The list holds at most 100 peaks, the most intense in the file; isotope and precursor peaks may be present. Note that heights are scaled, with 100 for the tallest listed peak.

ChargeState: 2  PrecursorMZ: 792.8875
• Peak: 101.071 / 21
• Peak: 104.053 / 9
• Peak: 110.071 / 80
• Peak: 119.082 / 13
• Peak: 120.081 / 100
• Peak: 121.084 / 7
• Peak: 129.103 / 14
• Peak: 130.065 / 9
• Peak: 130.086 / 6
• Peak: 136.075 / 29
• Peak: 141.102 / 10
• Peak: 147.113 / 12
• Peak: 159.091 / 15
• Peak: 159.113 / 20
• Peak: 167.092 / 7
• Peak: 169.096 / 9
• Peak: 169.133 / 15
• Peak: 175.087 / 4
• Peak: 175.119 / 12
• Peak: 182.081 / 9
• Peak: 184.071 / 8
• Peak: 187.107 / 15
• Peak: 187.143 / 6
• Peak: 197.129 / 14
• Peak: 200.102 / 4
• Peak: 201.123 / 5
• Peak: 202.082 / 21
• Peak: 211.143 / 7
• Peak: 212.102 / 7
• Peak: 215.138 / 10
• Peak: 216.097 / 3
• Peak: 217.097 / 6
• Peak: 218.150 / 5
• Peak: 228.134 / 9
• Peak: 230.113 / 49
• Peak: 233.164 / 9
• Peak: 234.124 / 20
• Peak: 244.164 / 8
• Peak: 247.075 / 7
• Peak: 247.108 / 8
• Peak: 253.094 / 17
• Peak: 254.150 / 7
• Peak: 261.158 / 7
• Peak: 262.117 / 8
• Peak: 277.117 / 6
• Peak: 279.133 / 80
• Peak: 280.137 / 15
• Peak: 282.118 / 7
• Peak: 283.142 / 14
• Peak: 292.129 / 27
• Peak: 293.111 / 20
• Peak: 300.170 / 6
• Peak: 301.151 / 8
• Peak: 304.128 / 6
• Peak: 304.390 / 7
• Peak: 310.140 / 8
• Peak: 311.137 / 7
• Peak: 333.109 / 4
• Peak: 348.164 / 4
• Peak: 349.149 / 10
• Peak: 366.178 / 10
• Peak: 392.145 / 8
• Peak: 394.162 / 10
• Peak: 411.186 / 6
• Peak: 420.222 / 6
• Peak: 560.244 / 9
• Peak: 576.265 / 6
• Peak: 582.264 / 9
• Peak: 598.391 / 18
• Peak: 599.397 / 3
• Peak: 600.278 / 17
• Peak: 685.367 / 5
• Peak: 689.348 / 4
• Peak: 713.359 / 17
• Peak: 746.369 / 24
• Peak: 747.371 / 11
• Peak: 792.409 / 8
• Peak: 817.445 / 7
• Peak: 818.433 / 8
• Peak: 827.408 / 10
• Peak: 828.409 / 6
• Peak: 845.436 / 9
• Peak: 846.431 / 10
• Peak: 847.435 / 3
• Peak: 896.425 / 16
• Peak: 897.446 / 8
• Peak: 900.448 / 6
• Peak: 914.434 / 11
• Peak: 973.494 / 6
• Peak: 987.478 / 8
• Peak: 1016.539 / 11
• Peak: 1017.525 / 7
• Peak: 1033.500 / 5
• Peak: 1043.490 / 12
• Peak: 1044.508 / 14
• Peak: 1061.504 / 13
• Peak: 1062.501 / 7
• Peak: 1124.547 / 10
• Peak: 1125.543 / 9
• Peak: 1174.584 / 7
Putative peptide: HDISFLNSFITQY - 0.99
Mods: none
Calculated monoisotopic mass: 1583.7620 Da
Error: -1.0 ppm
Share of listed intensity explained: 39%
Cleavages seen: 10 of 12
Precursor neutral mass: 1583.760 Da
Stretches of unproven order: H1-D2, S4-F5
Interpreted peaks:
* 182.081 = y1+
* 310.140 = y2+
* 411.186 = y3+
* 253.094 = b2+
* 366.178 = b3+
* 600.278 = b5+
* 713.359 = b6+
* 827.408 = b7+
* 914.434 = b8+
* 1061.504 = b9+
* 1174.584 = b10+
* 292.129 = y2-H2O+
* 293.111 = y2-NH3+
* 394.162 = y3-NH3+
* 348.164 = b3-H2O+
* 582.264 = b5-H2O+
* 896.425 = b8-H2O+
* 1043.490 = b9-H2O+
* 685.367 = a6+
* 349.149 = internal-NSF
* 101.071 = immonium Q
* 110.071 = immonium H
* 120.081 = immonium F
* 136.075 = immonium Y
* 121.084 = immonium F isotope
* 828.409 = b7+ isotope
* 1062.501 = b9+ isotope

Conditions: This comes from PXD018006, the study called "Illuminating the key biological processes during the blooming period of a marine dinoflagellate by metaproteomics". Origin (species): Prorocentrum donghaiense. Proteolysis was carried out with trypsin. The instrument was Q Exactive HF, and the fragmentation method was HCD.